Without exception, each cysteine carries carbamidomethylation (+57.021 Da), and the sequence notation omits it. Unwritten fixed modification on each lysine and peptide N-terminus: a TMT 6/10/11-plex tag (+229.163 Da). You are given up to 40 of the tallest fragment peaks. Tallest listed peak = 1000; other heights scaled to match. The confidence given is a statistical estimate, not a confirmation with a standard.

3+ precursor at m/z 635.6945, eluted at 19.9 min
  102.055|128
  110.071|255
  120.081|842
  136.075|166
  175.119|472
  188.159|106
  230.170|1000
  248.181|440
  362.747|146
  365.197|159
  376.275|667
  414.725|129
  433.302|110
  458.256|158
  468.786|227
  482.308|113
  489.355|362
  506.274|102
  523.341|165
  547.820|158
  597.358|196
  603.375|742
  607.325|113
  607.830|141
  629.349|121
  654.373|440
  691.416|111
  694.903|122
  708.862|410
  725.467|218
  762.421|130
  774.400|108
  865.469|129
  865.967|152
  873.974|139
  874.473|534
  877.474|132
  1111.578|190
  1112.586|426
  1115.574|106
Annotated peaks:
mz,ion
376.275,y1
489.355,y2
691.416,y4
877.474,y6
694.903,y10²⁺
458.256,b6²⁺
607.830,b9²⁺
708.862,b11²⁺
102.055,immonium E
230.170,tag ion
Shortlist:
#1 TADRIELGESDLK, probability 0.99
Elemental formula: C76[13C]8H143N19[15N]2O28
Backbone bonds with an ion: 6 of 12
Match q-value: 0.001
Observed mass: 1904.062 Da
Residues the ladder does not order: T1-D3, R4-E6, G8-E9, S10-D11

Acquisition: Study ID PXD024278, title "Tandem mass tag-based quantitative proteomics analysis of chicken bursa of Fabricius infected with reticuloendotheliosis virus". Material from Gallus gallus was analysed. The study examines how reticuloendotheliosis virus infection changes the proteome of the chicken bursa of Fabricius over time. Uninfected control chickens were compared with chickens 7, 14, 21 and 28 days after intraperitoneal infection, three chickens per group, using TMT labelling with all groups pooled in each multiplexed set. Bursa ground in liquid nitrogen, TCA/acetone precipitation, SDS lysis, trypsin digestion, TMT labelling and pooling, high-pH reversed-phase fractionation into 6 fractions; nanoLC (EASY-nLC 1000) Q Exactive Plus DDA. Protein cleavage by trypsin. Fragmentation by HCD; spectra measured on Q Exactive Plus.